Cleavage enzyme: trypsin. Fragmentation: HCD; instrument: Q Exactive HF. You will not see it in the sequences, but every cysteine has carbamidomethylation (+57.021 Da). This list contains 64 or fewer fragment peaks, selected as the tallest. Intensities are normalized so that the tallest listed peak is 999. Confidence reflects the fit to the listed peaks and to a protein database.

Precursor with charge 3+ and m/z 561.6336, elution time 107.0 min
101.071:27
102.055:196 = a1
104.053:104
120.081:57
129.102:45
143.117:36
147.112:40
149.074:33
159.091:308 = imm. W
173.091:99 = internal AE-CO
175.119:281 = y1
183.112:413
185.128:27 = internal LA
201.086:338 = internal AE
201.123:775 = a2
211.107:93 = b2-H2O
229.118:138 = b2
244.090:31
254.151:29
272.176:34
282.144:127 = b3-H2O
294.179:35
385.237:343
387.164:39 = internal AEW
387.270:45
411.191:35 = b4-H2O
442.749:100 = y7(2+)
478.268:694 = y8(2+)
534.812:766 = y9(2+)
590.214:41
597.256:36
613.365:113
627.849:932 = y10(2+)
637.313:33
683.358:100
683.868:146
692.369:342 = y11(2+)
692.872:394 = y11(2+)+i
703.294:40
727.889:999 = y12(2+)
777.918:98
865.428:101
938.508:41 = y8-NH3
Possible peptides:
  EVAEWLAERPEVVR (very high, 99%)
Modified residues: none
Elemental formula: C75H119N21O23
Calculated mass: 1681.8788 Da
Precursor mass error: +0.1 ppm
Matched intensity: 77%
Bond coverage: 7 of 13
Residues whose order the peaks leave open: E1-V2, E8-V13